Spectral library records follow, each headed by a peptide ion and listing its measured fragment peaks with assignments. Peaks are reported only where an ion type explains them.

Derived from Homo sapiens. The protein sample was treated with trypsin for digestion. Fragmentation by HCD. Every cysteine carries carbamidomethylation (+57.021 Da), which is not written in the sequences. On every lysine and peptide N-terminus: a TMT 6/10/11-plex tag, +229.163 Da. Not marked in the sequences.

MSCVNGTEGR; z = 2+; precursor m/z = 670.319
230.170 | 999 whole tag
232.141 | 620 y2
175.119 | 457 y1
608.274 | 452 b3
979.431 | 448 y9
158.093 | 274 y1-17
361.210 | 271 b1
707.341 | 241 b4
333.216 | 214 a1
821.382 | 183 b5
878.406 | 172 b6
112.087 | 154 Imm-R-17
519.252 | 145 y5
215.114 | 141 y2-17
661.318 | 133 p-18^2
580.275 | 130 a3
1108.487 | 127 b8
679.344 | 121 a4
892.390 | 114 y8
Confidence in the match: 99%

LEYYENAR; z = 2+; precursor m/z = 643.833
230.170 | 999 whole tag
136.076 | 930 Imm-Y
175.119 | 704 y1
635.360 | 663 b3
472.297 | 552 b2
798.422 | 420 b4
927.467 | 353 b5
815.368 | 322 y6
343.254 | 313 b1
944.406 | 301 y7
158.092 | 298 y1-17
360.199 | 261 y3
315.259 | 259 a1
1041.508 | 173 b6
343.173 | 166 y3-17
293.113 | 160 internal EY
770.425 | 155 a4
607.365 | 148 a3
899.472 | 129 a5
246.156 | 118 y2
229.129 | 112 y2-17
112.087 | 109 Imm-R-17
444.302 | 96 a2
652.304 | 92 y5
Confidence in the match: 99%

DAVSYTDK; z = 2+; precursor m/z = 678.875
230.170 | 999 whole tag
376.276 | 598 y1
345.197 | 483 b1
416.234 | 422 b2
515.304 | 245 b3
388.240 | 206 a2
602.335 | 169 b4
842.449 | 155 y5
487.307 | 132 a3
187.108 | 121 internal VS
592.351 | 114 y3
136.076 | 104 Imm-Y
491.302 | 98 y2
981.473 | 97 b7
765.398 | 66 b5
755.416 | 59 y4
Confidence in the match: 99%

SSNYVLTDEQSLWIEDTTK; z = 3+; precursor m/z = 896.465
780.409 | 999 b5
681.341 | 588 b4
822.441 | 585 y5
893.494 | 553 b6
159.092 | 470 Imm-W
230.170 | 456 whole tag
376.276 | 439 y1
935.525 | 420 y6
578.371 | 384 y3
477.324 | 375 y2
693.400 | 291 y4
1121.601 | 283 y7
994.544 | 223 b7
1109.570 | 215 b8
136.076 | 211 Imm-Y
518.277 | 179 b3
272.176 | 176 internal LW-28
1238.614 | 164 b9
653.344 | 128 a4
245.076 | 125 internal DE
1435.693 | 120 b11-18
752.418 | 111 a5
804.429 | 111 y5-18
346.125 | 106 internal TDE
217.082 | 98 internal TD
1453.712 | 82 b11
300.172 | 81 internal LW
Confidence in the match: 99%